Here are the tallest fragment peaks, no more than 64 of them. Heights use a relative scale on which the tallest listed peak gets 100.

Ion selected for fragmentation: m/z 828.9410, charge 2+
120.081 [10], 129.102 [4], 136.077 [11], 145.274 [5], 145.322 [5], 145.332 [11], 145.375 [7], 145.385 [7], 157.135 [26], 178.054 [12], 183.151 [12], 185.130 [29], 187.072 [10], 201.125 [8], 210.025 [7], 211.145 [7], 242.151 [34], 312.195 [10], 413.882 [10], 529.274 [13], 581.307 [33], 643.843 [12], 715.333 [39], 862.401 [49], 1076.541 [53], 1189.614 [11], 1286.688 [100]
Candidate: ALGEPITLFGEGPAER (prob. 99%)
Modifications: none
Theoretical neutral mass: 1655.8519 Da
Intensity explained: 77%
Bond coverage: 8 of 15
Protein match: U4/U6 small nuclear ribonucleoprotein Prp4 (PRPF4, O43172)
Species: Homo sapiens
Neutral mass: 1655.867 Da
Residues the ladder does not order: A1-L2, T7-L8, G10-E11, G12-R16
What each peak is: 120.081 (immonium F), 157.135 (a_2), 183.151 (PI-CO internal), 185.130 (b_2), 187.072 (GE internal), 211.145 (PI internal), 242.151 (b_3), 312.195 (PIT internal), 529.274 (y_5), 643.843 (y_12²⁺), 715.333 (y_7), 862.401 (y_8), 1076.541 (y_10), 1189.614 (y_11), 1286.688 (y_12)

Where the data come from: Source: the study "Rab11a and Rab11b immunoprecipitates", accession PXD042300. The sample material stems from Homo sapiens. For digestion, trypsin was used. Tandem mass spectra were obtained on Q Exactive HF by means of HCD fragmentation.